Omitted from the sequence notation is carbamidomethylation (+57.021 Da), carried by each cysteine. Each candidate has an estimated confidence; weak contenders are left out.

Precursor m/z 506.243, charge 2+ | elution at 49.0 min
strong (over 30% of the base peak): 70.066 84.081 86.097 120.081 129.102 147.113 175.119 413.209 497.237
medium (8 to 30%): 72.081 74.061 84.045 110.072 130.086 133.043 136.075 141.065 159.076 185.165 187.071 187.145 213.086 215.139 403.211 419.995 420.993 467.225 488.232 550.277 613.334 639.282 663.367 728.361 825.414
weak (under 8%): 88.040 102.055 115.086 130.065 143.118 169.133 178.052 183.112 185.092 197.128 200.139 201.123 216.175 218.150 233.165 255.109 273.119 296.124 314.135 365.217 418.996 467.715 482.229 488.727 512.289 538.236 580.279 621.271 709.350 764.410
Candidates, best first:
#1 ADPDTFFAK 99%
Chemical formula: C47H66N10O15 | Monoisotopic mass: 1010.4709 Da | Explained intensity: 47% | Bond coverage: 7 of 8 | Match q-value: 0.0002 | From protein: Afamin (AFM, P43652) | Protein positions: 345-353 | Specificity: one end was not made by the enzyme | Order not fixed by the main ion series: A1-D2
Ions assigned: [(147.11, "y1"), (218.15, "y2"), (365.22, "y3"), (512.29, "y4"), (613.33, "y5"), (728.36, "y6"), (825.41, "y7"), (413.21, "y7^2"), (187.07, "b2"), (129.10, "y1-H2O"), (130.09, "y1-NH3"), (200.14, "y2-H2O"), (201.12, "y2-NH3"), (159.08, "a2"), (497.24, "precursor-H2O^2"), (296.12, "int(PDT-H2O)"), (314.14, "int(PDT)"), (467.23, "int(TFFA)"), (70.07, "imm P"), (74.06, "imm T"), (84.08, "imm K-NH3"), (88.04, "imm D"), (120.08, "imm F")]

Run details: Taxon: Homo sapiens. The sample: material: depleted plasma; treatment: adalimumab; clinical group: axial spondyloarthritis, responder. Enzymatic digestion was performed using trypsin. Recorded on Q Exactive HF.